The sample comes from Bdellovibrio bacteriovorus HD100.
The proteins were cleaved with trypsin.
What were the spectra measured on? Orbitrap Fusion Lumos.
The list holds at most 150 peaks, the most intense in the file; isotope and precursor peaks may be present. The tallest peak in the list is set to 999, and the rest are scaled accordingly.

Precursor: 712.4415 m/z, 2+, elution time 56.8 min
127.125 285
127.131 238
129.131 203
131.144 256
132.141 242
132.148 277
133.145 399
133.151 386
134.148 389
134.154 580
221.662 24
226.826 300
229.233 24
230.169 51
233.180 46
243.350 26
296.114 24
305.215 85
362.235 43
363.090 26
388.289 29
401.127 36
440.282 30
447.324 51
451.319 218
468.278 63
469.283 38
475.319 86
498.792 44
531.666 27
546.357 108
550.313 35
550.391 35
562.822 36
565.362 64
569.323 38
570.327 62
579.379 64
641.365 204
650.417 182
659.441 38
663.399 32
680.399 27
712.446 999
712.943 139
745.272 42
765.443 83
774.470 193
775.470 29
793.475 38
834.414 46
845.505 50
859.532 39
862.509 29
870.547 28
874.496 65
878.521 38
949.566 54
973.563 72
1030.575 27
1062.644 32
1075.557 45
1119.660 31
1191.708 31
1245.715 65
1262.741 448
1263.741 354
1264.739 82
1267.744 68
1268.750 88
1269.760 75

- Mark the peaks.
  reporter (127.125); reporter (127.131); reporter (129.131); reporter (131.144); reporter (132.141); reporter (132.148); reporter (133.145); reporter (133.151); reporter (134.148); reporter (134.154); cleaved tag (305.215); b1 (362.235); a2 (447.324); y1 (451.319); b2 (475.319); b3 (546.357); y2 (579.379); y3 (650.417); b4 (659.441); prec²⁺ (712.446); prec²⁺ M+1 (712.943); y4 (765.443); b5 (774.470); b5 M+1 (775.470); b6 (845.505); y5 (878.521); y6 (949.566); b7 (973.563); y7 (1062.644)

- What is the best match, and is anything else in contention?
  #1 [+304.2071]-GIALDAQK[+304.2071] (prob. 99%)

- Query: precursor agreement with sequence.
  That is an error of -0.5 ppm, since the calculated m/z is 712.4419.